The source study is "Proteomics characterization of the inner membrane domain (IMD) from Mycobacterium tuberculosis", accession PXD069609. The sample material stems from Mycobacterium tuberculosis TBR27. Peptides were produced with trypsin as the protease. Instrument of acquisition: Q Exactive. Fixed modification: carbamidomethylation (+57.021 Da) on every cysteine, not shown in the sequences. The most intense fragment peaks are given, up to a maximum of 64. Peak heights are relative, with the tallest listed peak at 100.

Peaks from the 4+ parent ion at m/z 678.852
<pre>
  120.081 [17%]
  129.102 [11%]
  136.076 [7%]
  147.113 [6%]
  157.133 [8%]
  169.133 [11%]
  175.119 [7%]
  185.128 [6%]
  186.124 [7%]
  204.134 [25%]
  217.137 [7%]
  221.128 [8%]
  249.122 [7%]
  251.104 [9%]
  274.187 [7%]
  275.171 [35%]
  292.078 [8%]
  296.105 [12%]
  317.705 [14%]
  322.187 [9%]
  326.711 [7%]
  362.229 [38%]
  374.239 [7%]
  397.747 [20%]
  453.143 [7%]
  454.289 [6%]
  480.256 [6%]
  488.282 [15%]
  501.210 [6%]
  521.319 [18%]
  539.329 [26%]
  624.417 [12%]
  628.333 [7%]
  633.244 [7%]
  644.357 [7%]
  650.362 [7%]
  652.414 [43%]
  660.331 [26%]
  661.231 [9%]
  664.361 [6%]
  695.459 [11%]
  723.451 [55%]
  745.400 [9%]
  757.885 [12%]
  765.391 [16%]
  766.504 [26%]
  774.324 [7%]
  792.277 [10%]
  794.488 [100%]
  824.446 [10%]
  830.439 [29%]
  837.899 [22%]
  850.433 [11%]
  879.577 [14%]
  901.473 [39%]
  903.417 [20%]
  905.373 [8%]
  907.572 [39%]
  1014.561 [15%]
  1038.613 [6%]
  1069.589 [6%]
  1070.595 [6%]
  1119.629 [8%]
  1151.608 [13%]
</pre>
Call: RPALTLAALMCYEAHIAGLGDNVAGK 99%
Monoisotopic mass: 2711.3887 Da
Cleavages seen: 17 of 25
Observed mass: 2711.379 Da
Marked peaks:
794.488  b8
723.451  b7
652.414  b6
901.473  y10
907.572  b9
362.229  b7++
275.171  y3
830.439  y9
660.331  y7
766.504  a8
539.329  b5
204.134  y2
837.899  y16++
903.417  y17++
397.747  b8++
521.319  b5-H2O
488.282  y5
1014.561  y11
879.577  a9
317.705  b6-H2O++
1151.608  y12
624.417  a6
757.885  y15++
695.459  a7
129.102  y1-H2O
322.187  int. AHI
292.078  int. MC
157.133  int. AL-CO
628.333  b17+++
374.239  y4
186.124  y2-H2O
453.143  int. CYE
326.711  b6++
136.076  imm. Y
454.289  b9++
501.210  int. YEAH
147.113  y1
1038.613  b10
185.128  int. AL